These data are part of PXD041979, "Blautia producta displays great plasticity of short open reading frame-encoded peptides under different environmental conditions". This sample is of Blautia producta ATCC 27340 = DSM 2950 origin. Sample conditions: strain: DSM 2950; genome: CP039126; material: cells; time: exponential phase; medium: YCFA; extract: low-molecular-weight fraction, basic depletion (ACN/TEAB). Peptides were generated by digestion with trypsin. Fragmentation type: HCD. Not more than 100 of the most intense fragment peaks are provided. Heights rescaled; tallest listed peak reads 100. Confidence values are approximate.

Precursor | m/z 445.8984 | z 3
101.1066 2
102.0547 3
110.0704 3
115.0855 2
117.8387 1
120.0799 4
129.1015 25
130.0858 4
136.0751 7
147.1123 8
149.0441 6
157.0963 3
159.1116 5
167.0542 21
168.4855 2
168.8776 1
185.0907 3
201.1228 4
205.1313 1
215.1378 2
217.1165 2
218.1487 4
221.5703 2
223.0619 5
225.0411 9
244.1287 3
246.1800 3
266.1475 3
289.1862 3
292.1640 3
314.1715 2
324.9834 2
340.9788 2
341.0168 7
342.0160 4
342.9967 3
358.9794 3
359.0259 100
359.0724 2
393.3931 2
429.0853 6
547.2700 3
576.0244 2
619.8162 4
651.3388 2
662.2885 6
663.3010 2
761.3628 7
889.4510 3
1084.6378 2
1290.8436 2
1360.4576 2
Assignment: PSVYKVDEEAAK (secure)
Modifications: none; Precursor error: +1.2 ppm; Matched intensity: 30%; Cleavages seen: 9 of 11; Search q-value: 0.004; Protein: Small ribosomal subunit protein bS16 (rpsP, A0ABX6J5R7); Position in protein: 46-57; Protein's organism: Blautia producta; Neutral mass: 1334.673 Da; Peptide ends: one end was not made by the enzyme; Order not fixed by the main ion series: V3-Y4
Matched peaks: 101.1066: immonium K, 102.0547: immonium E, 129.1015: y1-H2O, 130.0858: y1-NH3, 136.0751: immonium Y, 147.1123: y1, 157.0963: a2, 185.0907: b2, 201.1228: y2-NH3, 218.1487: y2, 266.1475: b3-H2O, 289.1862: y3, 547.2700: y5, 619.8162: y11^2, 662.2885: y6, 761.3628: y7, 889.4510: y8